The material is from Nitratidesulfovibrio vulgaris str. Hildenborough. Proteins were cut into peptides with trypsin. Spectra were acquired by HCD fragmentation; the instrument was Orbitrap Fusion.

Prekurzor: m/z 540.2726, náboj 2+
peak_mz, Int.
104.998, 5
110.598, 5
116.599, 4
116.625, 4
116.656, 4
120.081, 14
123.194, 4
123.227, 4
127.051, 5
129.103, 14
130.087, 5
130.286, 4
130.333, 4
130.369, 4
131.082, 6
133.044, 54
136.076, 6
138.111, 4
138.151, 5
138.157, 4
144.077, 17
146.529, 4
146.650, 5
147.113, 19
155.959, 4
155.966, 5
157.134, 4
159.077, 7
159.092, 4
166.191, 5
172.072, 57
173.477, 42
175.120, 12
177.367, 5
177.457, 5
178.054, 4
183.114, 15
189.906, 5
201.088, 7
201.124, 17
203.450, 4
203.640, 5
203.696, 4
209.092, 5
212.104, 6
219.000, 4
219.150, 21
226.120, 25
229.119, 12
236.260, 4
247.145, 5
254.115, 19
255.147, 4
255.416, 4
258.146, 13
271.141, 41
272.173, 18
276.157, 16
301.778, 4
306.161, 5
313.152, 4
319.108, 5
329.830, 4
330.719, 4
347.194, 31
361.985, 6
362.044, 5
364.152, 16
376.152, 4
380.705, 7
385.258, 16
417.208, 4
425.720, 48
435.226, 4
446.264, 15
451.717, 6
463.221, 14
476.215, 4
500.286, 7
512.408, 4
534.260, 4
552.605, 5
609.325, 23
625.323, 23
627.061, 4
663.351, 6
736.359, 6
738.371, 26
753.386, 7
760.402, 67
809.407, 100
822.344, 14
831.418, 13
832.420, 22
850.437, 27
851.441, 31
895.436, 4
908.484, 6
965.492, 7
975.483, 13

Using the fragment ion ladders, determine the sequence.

With a charge of 2+, the precursor at m/z 540.2726 amounts to 1078.531 Da as a neutral molecule.

y series | from C-terminus | start H2O + H+ (19.018):
y1 147.113: +128.095 = K
y2 276.157: +129.044 = E
y3 347.194: +71.037 = A
y4 446.264: +99.070 = V
y5 609.325: +163.061 = Y
y6 738.371: +129.046 = E
y7 809.407: +71.036 = A
y8 908.484: +99.077 = V
y9 965.492: +57.008 = G
From the final y ion to the full peptide (MH+): 114.05 = N

b-ion series, N-terminus onward, starting at 1.007 (a proton):
b2 172.072: +171.065 = a gap that fits G + N (order open)
b3 271.141: +99.069 = V

NGVAEYVAEK, calculated mass 1078.529 Da, is the peptide that was matched.

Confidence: almost certain
Labelled peaks:
809.407,y7
172.072,b2
271.141,b3
347.194,y3
738.371,y6
609.325,y5
254.115,b3-NH3
147.113,y1
144.077,a2
364.152,internal AEY
276.157,y2
446.264,y4
463.221,internal VAEY
129.103,y1-H2O
258.146,y2-H2O
965.492,y9
908.484,y8
136.076,Y immonium
130.087,y1-NH3